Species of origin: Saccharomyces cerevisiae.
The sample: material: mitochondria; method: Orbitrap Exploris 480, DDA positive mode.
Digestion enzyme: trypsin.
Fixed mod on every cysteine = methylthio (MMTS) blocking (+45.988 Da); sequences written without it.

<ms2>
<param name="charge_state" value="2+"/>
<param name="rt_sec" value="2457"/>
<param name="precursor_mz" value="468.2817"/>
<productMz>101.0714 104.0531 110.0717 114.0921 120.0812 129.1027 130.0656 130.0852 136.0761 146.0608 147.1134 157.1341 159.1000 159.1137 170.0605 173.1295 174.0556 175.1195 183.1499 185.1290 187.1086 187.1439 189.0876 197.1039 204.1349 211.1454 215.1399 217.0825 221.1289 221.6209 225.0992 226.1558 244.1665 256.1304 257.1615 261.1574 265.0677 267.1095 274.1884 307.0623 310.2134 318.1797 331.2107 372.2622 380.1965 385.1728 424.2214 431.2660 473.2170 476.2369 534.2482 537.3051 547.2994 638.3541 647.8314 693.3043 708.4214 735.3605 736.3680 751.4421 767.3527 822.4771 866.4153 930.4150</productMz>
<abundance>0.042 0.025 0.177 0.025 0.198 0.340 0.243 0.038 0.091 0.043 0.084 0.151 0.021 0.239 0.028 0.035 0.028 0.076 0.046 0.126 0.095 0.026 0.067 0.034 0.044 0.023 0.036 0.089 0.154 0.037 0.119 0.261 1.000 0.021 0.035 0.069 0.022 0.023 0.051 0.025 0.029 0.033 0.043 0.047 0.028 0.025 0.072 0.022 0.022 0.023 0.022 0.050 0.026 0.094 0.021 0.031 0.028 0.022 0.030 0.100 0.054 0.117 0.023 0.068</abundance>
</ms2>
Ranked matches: {"IALTLYNK": "99%"}
Modified residues: none
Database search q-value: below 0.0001
Protein: Intermembrane lipid transfer protein VPS13 (VPS13, Q07878)
Taxon: Saccharomyces cerevisiae
Precursor neutral mass: 934.549 Da
What each peak is:
147.1134: y1
261.1574: y2
424.2214: y3
537.3051: y4
638.3541: y5
751.4421: y6
822.4771: y7
185.1290: b2
129.1027: y1-H2O
130.0852: y1-NH3
157.1341: a2
136.0761: imm Y